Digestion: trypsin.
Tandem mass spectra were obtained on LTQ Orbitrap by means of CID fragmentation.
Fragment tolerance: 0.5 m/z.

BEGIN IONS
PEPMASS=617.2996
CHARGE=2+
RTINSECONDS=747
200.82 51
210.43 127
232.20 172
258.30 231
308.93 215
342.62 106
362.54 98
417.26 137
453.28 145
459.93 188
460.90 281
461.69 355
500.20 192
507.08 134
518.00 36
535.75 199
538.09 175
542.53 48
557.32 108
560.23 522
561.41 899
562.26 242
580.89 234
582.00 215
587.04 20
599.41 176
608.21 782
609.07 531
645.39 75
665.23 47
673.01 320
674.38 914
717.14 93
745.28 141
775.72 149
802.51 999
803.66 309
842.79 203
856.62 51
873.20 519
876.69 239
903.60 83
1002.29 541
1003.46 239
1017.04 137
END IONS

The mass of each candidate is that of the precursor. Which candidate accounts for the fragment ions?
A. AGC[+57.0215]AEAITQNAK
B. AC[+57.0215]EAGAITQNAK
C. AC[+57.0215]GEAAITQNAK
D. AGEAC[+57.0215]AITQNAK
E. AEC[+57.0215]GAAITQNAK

Choice B, AC[+57.0215]EAGAITQNAK. b and y ions matched: 7 for A, 11 for B, 9 for C, 9 for D and 9 for E.

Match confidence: very high, 99%
Interpreted peaks:
y2-NH3 200.82
b2 232.20
y4 459.93
b6 560.23
y5 561.41
y5 13C 562.26
precursor-H2O++ 608.21
a7 645.39
b7 673.01
y6 674.38
y7 745.28
y8 802.51
y8 13C 803.66
y9 873.20
y10 1002.29
y10 13C 1003.46